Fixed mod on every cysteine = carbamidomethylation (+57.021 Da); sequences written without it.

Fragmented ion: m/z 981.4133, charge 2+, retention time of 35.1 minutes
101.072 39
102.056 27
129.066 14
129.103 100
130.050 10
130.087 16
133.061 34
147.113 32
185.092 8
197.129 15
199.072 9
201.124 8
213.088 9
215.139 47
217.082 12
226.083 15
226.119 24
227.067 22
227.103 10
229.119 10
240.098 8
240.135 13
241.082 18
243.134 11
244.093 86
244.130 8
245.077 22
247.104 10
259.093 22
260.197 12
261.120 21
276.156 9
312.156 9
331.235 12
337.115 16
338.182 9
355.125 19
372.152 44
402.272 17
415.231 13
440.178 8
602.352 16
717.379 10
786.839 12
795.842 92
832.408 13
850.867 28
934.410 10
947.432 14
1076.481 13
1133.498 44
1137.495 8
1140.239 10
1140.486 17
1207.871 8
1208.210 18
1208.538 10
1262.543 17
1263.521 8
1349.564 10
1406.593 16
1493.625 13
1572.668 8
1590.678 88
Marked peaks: 147.113 is y1 | 260.197 is y2 | 331.235 is y3 | 402.272 is y4 | 602.352 is y6 | 717.379 is y7 | 832.408 is y8 | 947.432 is y9 | 1076.481 is y10 | 1133.498 is y11 | 1262.543 is y12 | 1349.564 is y13 | 1406.593 is y14 | 1493.625 is y15 | 1590.678 is y16 | 795.842 is y16++ | 244.093 is b2 | 372.152 is b3 | 129.103 is y1-H2O | 130.087 is y1-NH3 | 1572.668 is y16-H2O | 786.839 is y16-H2O++ | 850.867 is y17-H2O++ | 226.083 is b2-H2O | 227.067 is b2-NH3 | 355.125 is b3-NH3 | 185.092 is int. PS | 199.072 is int. SE-H2O | 217.082 is int. SE | 226.119 is int. QP | 245.077 is int. ED | 101.072 is immonium Q | 102.056 is immonium E
Top candidate: DQQPSGSEGEDDDAEAALK (0.99)
Mods: none
Molecular formula: C77H120N22O38
Intensity explained: 68%
Cleavages seen: 16 of 18
Source protein: THUMP domain-containing protein 1 (THUMPD1, Q9NXG2)
Residues: 82-100
Measured neutral mass: 1960.812 Da
Residues the ladder does not order: D1-Q2, A14-E15

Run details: Species: Homo sapiens. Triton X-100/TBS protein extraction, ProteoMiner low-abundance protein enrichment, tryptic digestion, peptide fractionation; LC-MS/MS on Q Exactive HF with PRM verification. Recorded for this sample: material: bladder tissue; method: LC-MS/MS, Q Exactive HF. The sample was digested using trypsin. Dissociation method: HCD.